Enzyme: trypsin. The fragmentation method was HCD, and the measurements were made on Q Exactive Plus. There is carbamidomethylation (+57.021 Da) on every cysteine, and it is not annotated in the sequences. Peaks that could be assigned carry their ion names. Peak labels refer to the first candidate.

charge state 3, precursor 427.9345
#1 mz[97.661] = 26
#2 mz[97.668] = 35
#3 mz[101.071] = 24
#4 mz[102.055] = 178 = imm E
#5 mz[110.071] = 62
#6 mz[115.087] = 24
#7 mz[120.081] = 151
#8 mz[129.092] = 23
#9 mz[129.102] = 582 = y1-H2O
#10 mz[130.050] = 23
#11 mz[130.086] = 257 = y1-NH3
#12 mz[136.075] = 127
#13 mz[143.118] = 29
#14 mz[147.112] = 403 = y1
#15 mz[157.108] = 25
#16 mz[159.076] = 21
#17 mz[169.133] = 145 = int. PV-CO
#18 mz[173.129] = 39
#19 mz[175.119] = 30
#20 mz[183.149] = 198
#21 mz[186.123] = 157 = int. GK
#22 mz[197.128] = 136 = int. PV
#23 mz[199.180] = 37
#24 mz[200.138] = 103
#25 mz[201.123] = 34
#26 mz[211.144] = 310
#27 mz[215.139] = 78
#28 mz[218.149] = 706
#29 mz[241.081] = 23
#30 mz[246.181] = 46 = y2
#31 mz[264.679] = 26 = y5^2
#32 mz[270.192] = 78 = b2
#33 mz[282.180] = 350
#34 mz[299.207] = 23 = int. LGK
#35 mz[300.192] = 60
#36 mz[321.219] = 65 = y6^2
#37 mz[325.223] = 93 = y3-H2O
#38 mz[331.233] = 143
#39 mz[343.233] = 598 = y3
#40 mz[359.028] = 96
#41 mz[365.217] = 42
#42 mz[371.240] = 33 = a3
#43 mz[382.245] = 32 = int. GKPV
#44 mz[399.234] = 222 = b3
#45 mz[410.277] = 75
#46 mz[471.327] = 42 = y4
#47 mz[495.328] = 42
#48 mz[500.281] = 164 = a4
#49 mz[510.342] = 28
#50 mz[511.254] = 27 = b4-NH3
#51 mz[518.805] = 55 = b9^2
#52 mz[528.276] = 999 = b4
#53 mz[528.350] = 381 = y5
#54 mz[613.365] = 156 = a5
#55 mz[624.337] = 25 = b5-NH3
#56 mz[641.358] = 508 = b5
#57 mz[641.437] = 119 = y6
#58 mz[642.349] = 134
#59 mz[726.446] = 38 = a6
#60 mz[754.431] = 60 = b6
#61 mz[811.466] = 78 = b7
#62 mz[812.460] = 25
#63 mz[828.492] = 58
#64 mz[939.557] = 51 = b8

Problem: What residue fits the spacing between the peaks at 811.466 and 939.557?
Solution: They sit 128.091 apart, and that matches lysine (K) (residue mass 128.095).

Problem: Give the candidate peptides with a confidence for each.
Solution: RLEELLGKPVK [99%]

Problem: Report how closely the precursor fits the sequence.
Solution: 0.0 ppm, based on a calculated m/z of 427.9345.

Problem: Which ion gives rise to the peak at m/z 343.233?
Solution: The peak at m/z 343.233 is y3: the last 3 residues (PVK), charge 1+.

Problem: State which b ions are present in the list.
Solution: b2, b3, b4, b5, b6, b7, b8 and b9.

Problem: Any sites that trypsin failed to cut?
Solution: 1, located after R1.